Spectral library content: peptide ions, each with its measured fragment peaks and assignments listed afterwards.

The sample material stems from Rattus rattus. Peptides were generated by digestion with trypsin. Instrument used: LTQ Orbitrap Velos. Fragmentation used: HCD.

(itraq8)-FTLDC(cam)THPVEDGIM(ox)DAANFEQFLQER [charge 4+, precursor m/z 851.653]
[
110.072 | 23% "immonium H",
169.134 | 9% "internal PV-CO",
175.119 | 28% "y1",
186.088 | 5% "internal AN",
187.072 | 6% "internal DA",
197.129 | 6% "internal PV",
199.072 | 15%,
217.065 | 10%,
234.124 | 10% "internal NF-CO",
240.098 | 6% "internal EQ-H2O",
258.109 | 8% "internal EQ",
262.119 | 8% "internal NF",
263.070 | 41% "internal M(ox)D",
277.118 | 7% "internal FE",
304.162 | 19% "y2",
326.171 | 7% "internal PVE",
334.108 | 10% "internal M(ox)DA",
405.177 | 7% "internal FEQ",
415.195 | 9% "y3-NH3",
432.221 | 34% "y3",
441.199 | 9% "internal PVED",
452.279 | 24% "b1",
498.221 | 12% "internal PVEDG",
545.305 | 33% "y4",
553.327 | 11% "b2",
576.294 | 13%,
581.286 | 6% "b7-H2O²⁺",
583.309 | 7%,
590.293 | 26% "b7²⁺",
663.318 | 6%,
666.411 | 7% "b3",
674.357 | 16% "y5-H2O",
688.353 | 20% "b9²⁺",
692.374 | 40% "y5",
752.874 | 16% "b10²⁺",
761.391 | 5%,
781.438 | 22% "b4",
802.420 | 6% "y6-H2O",
803.410 | 14% "y6-NH3",
810.387 | 28% "b11²⁺",
820.434 | 42% "y6",
830.397 | 6%,
838.898 | 100% "b12²⁺",
872.440 | 6%,
881.445 | 27%,
886.437 | 10% "b13-H2O²⁺",
886.937 | 12% "b13-H2O²⁺ isotope",
895.441 | 49% "b13²⁺",
931.467 | 9% "y7-H2O",
941.468 | 6% "b5",
949.476 | 48% "y7",
969.463 | 5%,
994.477 | 5%,
994.973 | 11%,
1024.509 | 8% "b6-H2O",
1026.471 | 14% "b15²⁺",
1042.518 | 15% "b6",
1061.993 | 5% "b16²⁺",
1096.546 | 20% "y8",
1151.586 | 8% "a7",
1179.576 | 29% "b7",
1193.564 | 7% "y9-NH3",
1210.585 | 18% "y9",
1281.628 | 10% "y10"
]
How sure: 99%

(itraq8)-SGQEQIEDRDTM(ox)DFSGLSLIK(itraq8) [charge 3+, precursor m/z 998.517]
[
108.613 | 7%,
139.086 | 8%,
141.094 | 13%,
143.100 | 16%,
145.102 | 15%,
147.109 | 17%,
159.103 | 10%,
161.110 | 9%,
201.184 | 76%,
203.183 | 48%,
205.190 | 22%,
219.194 | 42%,
221.194 | 22%,
223.201 | 12%,
251.141 | 6%,
305.209 | 10% "whole tag",
374.230 | 13%,
392.241 | 25% "b1",
445.120 | 24%,
449.263 | 8% "b2",
450.313 | 6%,
451.314 | 90% "y1",
564.396 | 28% "y2",
577.321 | 17% "b3",
660.347 | 10%,
677.480 | 11% "y3",
695.857 | 9%,
706.365 | 18% "b4",
731.855 | 17% "b10²⁺",
764.514 | 19% "y4",
768.374 | 6%,
834.420 | 20% "b5",
854.412 | 6%,
869.981 | 10% "y13-CH4SO²⁺",
881.411 | 50%,
901.984 | 7% "y13²⁺",
913.410 | 22% "b13²⁺",
927.998 | 7%,
934.620 | 11% "y6",
947.506 | 15% "b6",
955.444 | 6%,
971.513 | 15%,
977.177 | 50% "precursor-CH4SO³⁺",
977.514 | 100% "precursor-CH4SO³⁺ isotope",
978.168 | 7%,
992.836 | 9% "precursor-NH3³⁺",
993.183 | 10% "precursor-NH3³⁺ isotope",
1026.971 | 13%,
1058.971 | 8% "b16²⁺",
1070.020 | 7%,
1076.544 | 14% "b7",
1083.509 | 7%,
1084.009 | 12%,
1116.022 | 6%,
1118.024 | 14%,
1127.031 | 14%,
1150.020 | 12% "b18-H2O²⁺",
1159.528 | 8%,
1168.719 | 15% "y8",
1174.557 | 9% "b8-NH3",
1175.081 | 8%,
1183.556 | 6%,
1191.576 | 13% "b8",
1313.160 | 7%
]
How sure: 99%

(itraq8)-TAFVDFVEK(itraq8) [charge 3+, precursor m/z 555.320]
[
102.055 | 5% "immonium E",
103.055 | 5%,
129.102 | 9%,
130.086 | 5%,
139.086 | 6%,
141.094 | 12%,
143.101 | 10%,
145.108 | 13%,
147.109 | 12%,
149.117 | 7%,
159.104 | 5%,
161.111 | 4%,
163.111 | 5%,
175.119 | 7%,
187.127 | 4%,
188.111 | 5%,
201.124 | 7% "internal VE-CO",
201.184 | 53%,
203.184 | 34%,
205.190 | 18%,
213.114 | 5%,
215.103 | 13% "internal VD",
219.149 | 22% "internal FV-CO",
219.194 | 29%,
221.194 | 19%,
223.201 | 10%,
229.121 | 5% "internal VE",
233.132 | 6%,
235.108 | 23% "internal DF-CO",
247.144 | 7% "internal FV",
258.145 | 8%,
259.110 | 4%,
263.102 | 9% "internal DF",
288.204 | 9%,
298.158 | 6%,
305.210 | 10% "whole tag",
316.165 | 4%,
344.164 | 10%,
362.173 | 14% "internal FVD",
362.232 | 14%,
388.246 | 39%,
406.257 | 40% "b1",
431.288 | 5%,
433.269 | 7%,
445.120 | 7%,
449.299 | 15% "a2",
451.315 | 51% "y1",
459.284 | 30% "b2-H2O",
476.293 | 4%,
477.294 | 100% "b2",
562.347 | 22% "y2-H2O",
580.357 | 47% "y2",
596.368 | 35% "a3",
606.351 | 6% "b3-H2O",
623.363 | 4%,
624.363 | 92% "b3",
679.424 | 11% "y3",
695.434 | 5% "a4",
723.430 | 15% "b4",
806.442 | 9%,
820.446 | 6% "b5-H2O",
838.457 | 90% "b5",
957.534 | 5% "a6",
985.522 | 7% "b6"
]
How sure: 99%

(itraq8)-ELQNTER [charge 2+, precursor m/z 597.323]
[
101.071 | 27% "immonium Q",
102.055 | 23% "immonium E",
112.087 | 19% "immonium R-NH3",
130.086 | 15%,
131.118 | 8%,
141.094 | 17%,
142.086 | 8%,
143.100 | 16%,
144.102 | 11%,
145.101 | 13%,
147.108 | 8%,
157.097 | 10%,
158.092 | 29% "y1-NH3",
158.117 | 95%,
159.104 | 20%,
161.111 | 22%,
163.111 | 20%,
165.118 | 11%,
170.117 | 8%,
171.076 | 26%,
172.133 | 7%,
175.119 | 100% "y1",
181.060 | 10%,
184.133 | 14%,
186.076 | 60%,
188.128 | 48%,
197.128 | 14%,
198.087 | 12%,
198.112 | 8%,
200.128 | 9%,
201.184 | 34%,
202.143 | 9%,
203.102 | 11%,
203.183 | 23%,
205.190 | 10%,
215.139 | 16%,
216.097 | 10%,
225.098 | 7%,
225.123 | 15%,
226.082 | 14%,
230.138 | 7%,
231.098 | 10%,
242.151 | 11%,
243.109 | 10%,
244.154 | 11%,
252.098 | 7%,
269.123 | 13%,
288.146 | 8%,
292.093 | 7%,
301.157 | 10%,
304.161 | 13% "y2",
309.117 | 10%,
326.145 | 9%,
327.125 | 10%,
329.145 | 8%,
373.196 | 7%,
375.249 | 7%,
406.255 | 8% "a1",
419.253 | 8%,
434.252 | 76% "b1",
445.120 | 16%,
502.226 | 7% "y4-NH3",
519.249 | 7% "y4",
547.336 | 10% "b2"
]
How sure: 90%
Alternative assignments: (itraq8)-EQLQSER (prob. 10%)

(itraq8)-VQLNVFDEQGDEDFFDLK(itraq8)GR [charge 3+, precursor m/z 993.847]
[
101.071 | 10% "immonium Q",
102.055 | 7% "immonium E",
129.066 | 8%,
136.076 | 13%,
139.087 | 13%,
141.094 | 20%,
143.101 | 22%,
145.102 | 19%,
145.108 | 18%,
147.110 | 17%,
149.117 | 7%,
158.092 | 10% "y1-NH3",
159.105 | 9%,
161.111 | 15%,
163.111 | 13%,
169.098 | 8%,
175.119 | 34% "y1",
186.125 | 17%,
197.129 | 8%,
201.185 | 65%,
203.184 | 34%,
205.190 | 23%,
211.108 | 10%,
214.119 | 7%,
214.153 | 7%,
217.081 | 7%,
219.195 | 21%,
221.195 | 10%,
225.122 | 9%,
228.135 | 34%,
232.140 | 15% "y2",
235.108 | 7%,
242.149 | 7%,
245.078 | 16%,
263.103 | 14%,
288.204 | 15%,
304.227 | 15%,
305.209 | 25% "whole tag",
338.183 | 7%,
339.167 | 20%,
356.193 | 9% "internal QLN",
376.284 | 18% "a1",
389.265 | 16% "y4²⁺",
404.279 | 100% "b1",
421.300 | 8%,
434.251 | 34%,
435.261 | 7%,
445.120 | 42%,
451.316 | 7%,
473.320 | 7%,
504.343 | 11% "a2",
532.337 | 68% "b2",
593.844 | 9% "y7²⁺",
644.372 | 8%,
645.423 | 17% "b3",
759.466 | 55% "b4",
766.018 | 7%,
777.520 | 23% "y4",
778.539 | 7%,
824.415 | 11%,
858.527 | 11% "b5",
892.557 | 12% "y5",
937.491 | 8%,
1039.616 | 8% "y6"
]
How sure: 99%